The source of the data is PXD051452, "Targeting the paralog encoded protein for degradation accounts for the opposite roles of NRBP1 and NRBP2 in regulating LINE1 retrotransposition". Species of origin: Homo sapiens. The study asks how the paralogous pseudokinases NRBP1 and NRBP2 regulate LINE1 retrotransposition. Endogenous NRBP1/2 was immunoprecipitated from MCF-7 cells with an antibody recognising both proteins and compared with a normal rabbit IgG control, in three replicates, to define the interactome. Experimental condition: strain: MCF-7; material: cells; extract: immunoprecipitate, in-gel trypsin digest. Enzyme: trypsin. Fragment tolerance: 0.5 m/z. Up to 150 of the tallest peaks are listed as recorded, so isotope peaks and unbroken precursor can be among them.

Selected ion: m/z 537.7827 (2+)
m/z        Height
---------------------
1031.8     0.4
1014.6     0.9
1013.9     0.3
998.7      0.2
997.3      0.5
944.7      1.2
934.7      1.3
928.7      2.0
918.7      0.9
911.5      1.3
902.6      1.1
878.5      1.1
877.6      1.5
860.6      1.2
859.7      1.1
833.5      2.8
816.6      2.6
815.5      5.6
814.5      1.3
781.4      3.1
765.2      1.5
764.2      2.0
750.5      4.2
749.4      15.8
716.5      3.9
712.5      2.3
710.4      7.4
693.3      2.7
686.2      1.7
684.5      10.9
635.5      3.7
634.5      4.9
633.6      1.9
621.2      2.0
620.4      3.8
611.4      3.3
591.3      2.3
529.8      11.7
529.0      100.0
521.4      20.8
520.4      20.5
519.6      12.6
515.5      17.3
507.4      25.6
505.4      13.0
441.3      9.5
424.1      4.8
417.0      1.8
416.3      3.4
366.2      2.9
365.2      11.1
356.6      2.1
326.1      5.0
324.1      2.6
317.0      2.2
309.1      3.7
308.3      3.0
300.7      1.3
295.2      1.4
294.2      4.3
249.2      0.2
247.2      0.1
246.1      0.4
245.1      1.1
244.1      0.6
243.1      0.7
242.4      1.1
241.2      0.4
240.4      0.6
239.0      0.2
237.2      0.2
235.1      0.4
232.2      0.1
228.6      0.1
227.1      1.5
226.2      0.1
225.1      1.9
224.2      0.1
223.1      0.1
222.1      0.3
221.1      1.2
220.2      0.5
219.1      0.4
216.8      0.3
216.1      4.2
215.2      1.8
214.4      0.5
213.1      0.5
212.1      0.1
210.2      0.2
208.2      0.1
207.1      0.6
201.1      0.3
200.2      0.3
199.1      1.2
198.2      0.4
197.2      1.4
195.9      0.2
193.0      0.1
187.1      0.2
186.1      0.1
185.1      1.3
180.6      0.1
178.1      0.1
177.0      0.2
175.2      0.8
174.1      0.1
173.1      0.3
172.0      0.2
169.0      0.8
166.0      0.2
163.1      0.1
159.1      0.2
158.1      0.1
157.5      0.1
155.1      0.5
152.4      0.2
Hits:
#1 [Delta:H(2)C(2)]-NGQDLGVAFK, probability 80%
Observed mass: 1073.551 Da
Fragment ions: y2 (294.2), b3-H2O (308.3), b3-NH3 (309.1), b3 (326.1), y3 (365.2), y3 isotope (366.2), b4-NH3 (424.1), b4 (441.3), y5 (521.4), precursor-H2O^2+ (529.0), b6 (611.4), y6 (634.5), b7-NH3 (693.3), b7 (710.4), y7 (749.4), y7 isotope (750.5), b8 (781.4)